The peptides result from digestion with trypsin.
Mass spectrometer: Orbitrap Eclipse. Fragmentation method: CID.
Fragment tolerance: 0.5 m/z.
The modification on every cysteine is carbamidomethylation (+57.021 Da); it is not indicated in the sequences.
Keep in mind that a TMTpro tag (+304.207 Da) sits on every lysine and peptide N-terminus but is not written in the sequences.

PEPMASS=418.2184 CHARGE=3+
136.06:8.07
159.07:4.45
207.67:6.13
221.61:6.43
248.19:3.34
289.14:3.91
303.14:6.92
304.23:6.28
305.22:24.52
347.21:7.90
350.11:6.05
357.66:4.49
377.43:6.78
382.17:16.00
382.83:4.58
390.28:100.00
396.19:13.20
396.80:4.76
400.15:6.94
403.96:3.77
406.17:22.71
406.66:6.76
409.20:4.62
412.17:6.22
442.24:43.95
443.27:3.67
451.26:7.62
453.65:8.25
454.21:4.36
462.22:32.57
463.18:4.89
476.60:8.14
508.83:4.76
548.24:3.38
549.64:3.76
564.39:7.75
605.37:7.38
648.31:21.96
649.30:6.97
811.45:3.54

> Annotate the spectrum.
136.06 -> immonium Y | 159.07 -> immonium W | 221.61 -> b1++ | 303.14 -> b2++ | 347.21 -> y3 | 396.19 -> b3++ | 406.17 -> y6++ | 442.24 -> b1 | 443.27 -> b1 13C | 453.65 -> b4++ | 462.22 -> y4 | 463.18 -> y4 13C | 605.37 -> b2 | 648.31 -> y5 | 649.30 -> y5 13C | 811.45 -> y6

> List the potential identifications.
HYWDATR
Estimated confidence: 98%

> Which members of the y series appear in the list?
y3, y4, y5 and y6.

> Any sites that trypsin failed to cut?
None present.

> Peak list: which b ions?
b1, b2, b3 and b4.

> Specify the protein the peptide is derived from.
Secreted protein (KY5_5970c, A0A291QHF6), residues 142 to 148.